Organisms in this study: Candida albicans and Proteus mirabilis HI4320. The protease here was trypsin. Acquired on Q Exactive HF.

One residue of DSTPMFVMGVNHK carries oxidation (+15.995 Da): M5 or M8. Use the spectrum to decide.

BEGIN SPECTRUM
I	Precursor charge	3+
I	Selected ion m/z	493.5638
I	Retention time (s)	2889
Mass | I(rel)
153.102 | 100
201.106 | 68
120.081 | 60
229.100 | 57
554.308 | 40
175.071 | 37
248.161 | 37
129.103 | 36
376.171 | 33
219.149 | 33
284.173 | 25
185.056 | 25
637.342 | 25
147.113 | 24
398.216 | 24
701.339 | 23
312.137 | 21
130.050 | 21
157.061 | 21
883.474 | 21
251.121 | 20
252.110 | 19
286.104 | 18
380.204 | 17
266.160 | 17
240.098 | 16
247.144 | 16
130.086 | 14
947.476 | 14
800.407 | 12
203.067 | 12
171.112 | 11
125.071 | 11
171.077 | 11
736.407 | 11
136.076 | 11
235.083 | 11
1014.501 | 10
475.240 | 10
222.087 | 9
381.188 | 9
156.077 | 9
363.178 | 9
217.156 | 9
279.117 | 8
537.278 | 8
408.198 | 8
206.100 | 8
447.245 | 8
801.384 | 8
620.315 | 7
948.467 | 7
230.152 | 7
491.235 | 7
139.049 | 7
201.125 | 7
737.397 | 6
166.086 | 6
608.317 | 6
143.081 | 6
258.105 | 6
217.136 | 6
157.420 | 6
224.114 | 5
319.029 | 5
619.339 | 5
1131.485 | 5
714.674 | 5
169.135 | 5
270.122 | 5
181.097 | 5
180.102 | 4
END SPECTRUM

The modification must be on M8, not on M5, to fit y6 at 701.339, y7 at 800.407 and y8 at 947.476. The position is M8, as in DSTPMFVM[Oxidation]GVNHK.

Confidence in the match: confident, 99%
Assignments: 147.11 -> y1; 284.17 -> y2; 398.22 -> y3; 554.31 -> y5; 701.34 -> y6; 800.41 -> y7; 947.48 -> y8; 203.07 -> b2; 129.10 -> y1-H2O; 130.09 -> y1-NH3; 266.16 -> y2-H2O; 380.20 -> y3-H2O; 381.19 -> y3-NH3; 537.28 -> y5-NH3; 637.34 -> y6-CH4SO; 736.41 -> y7-CH4SO; 185.06 -> b2-H2O; 286.10 -> b3-H2O; 175.07 -> a2; 376.17 -> int PMF; 408.20 -> int GVNH; 475.24 -> int PMFV; 120.08 -> imm(F)